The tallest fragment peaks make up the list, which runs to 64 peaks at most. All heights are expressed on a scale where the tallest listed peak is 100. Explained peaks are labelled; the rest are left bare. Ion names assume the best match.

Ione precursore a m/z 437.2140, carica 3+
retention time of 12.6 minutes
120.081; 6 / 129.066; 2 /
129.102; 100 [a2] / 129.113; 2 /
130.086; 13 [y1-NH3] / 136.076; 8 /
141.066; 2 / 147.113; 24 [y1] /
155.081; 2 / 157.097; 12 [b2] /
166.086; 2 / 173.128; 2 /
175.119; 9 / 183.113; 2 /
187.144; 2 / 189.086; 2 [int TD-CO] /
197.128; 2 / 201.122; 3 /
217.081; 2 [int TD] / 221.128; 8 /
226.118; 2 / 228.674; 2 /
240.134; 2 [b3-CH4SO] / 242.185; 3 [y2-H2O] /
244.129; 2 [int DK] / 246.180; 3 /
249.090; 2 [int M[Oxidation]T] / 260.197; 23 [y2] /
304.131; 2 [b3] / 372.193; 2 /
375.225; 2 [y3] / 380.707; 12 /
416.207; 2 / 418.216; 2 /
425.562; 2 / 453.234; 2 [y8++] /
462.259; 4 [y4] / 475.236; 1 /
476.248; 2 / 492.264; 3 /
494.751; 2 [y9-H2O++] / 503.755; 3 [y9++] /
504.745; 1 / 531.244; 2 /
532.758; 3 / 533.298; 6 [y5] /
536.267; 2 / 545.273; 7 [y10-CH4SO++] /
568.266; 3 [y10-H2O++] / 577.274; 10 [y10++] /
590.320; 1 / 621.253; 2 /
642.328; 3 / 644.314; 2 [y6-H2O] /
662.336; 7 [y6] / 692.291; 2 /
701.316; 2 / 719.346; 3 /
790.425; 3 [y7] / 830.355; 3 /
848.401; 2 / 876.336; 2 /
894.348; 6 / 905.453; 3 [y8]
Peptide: GVM[Oxidation]TDKEASDLK, 99%
Modifications: oxidation on M3 | Formula: C53H92N14O22S | Precursor error: -2.3 ppm | Share of listed intensity explained: 67% | Backbone bonds with an ion: 10 of 11 | Neutral mass: 1308.620 Da | Order not fixed by the main ion series: G1-V2

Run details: Enzyme used for proteolysis: trypsin. The measurements used Q Exactive HF as the mass spectrometer and HCD for fragmentation.